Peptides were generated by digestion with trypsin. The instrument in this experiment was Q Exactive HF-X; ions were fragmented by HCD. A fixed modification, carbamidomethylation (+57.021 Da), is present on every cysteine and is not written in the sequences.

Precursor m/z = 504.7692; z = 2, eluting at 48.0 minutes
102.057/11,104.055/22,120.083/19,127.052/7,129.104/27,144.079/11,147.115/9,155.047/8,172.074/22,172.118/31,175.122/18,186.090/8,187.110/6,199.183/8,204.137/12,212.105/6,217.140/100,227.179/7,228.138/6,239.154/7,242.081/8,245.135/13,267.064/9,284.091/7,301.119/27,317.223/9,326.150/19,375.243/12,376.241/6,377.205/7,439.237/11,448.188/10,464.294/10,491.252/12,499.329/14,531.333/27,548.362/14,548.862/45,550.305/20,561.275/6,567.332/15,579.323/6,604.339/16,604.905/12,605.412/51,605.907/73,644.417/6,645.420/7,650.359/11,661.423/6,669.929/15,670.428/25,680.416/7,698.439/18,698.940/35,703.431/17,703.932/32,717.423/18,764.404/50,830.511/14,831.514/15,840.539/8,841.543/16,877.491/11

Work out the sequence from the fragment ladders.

The neutral mass of the precursor (m/z 504.7692, 2+) is 1007.524 Da.

y ladder, read from the C-terminal end, beginning with water plus a proton (19.018):
y1 147.115: +128.097 = K
y2 204.137: +57.022 = G
y3 317.223: +113.086 = L/I
y4 464.294: +147.071 = F
y5 579.323: +115.029 = D
y6 650.359: +71.036 = A
y7 764.404: +114.045 = N
y8 877.491: +113.087 = L/I
From the final y ion to the whole peptide (MH+): 131.04 = M

The assignment is MINADFLGK, and calculation gives its mass as 1007.511 Da. These steps cannot tell L from I.

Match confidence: 99%
Assignments:
a2	217.140
y7	764.404
y1-H2O	129.104
int NAD	301.119
imm. M	104.055
imm. F	120.083
b2	245.135
y2	204.137
y8	877.491
y6	650.359
y4	464.294
int NADF	448.188
y3	317.223
y1	147.115
y5	579.323
y2-NH3	187.110
Looks chimeric with: KIPNNILLLNTEK (3+, m/z 503.98): y3 377.205, y4 491.252, b5 567.332, y5 604.339, b6 680.416, y6 717.423, y7 830.511